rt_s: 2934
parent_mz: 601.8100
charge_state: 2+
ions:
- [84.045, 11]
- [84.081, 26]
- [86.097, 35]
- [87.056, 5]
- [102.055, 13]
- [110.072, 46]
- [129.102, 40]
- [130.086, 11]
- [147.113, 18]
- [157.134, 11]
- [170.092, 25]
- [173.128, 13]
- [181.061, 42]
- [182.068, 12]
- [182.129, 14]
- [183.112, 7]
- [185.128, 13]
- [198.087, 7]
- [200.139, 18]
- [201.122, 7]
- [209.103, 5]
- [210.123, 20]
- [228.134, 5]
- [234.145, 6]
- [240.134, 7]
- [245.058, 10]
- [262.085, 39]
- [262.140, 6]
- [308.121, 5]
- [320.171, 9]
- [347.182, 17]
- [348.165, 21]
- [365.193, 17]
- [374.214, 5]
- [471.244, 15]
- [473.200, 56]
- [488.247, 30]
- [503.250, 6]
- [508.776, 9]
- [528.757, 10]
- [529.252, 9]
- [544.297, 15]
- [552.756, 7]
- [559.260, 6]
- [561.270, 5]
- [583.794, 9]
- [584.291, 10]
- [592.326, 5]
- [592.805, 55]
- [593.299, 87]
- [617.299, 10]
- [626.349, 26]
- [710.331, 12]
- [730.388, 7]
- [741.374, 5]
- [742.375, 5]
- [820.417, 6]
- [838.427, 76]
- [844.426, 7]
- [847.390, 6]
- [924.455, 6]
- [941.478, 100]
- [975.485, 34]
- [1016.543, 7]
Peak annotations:
147.113 y1
234.145 y2
741.374 y7
838.427 y8
975.485 y9
488.247 y9 2+
228.134 b2
365.193 b3
528.757 b10 2+
129.102 y1-H2O
130.086 y1-NH3
820.417 y8-H2O
210.123 b2-H2O
347.182 b3-H2O
348.165 b3-NH3
200.139 a2
592.805 p-H2O 2+
593.299 p-NH3 2+
173.128 internal IS-CO
183.112 internal IS-H2O
201.122 internal IS
308.121 internal D[Cation:Na]IG
84.045 imm Q-NH3
84.081 imm K-NH3
86.097 imm L/I
110.072 imm H
Peptide: QVHPDIGISSK with a sodium ion in place of a proton (+21.982 Da) (unlocalised)
Estimated probability: 0.90
Close rivals: none close

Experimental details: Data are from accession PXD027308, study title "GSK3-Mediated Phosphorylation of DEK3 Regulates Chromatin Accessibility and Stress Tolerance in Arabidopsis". Species sampled: Arabidopsis thaliana. Enzyme: trypsin. Acquisition details: instrument Q Exactive, fragmentation HCD.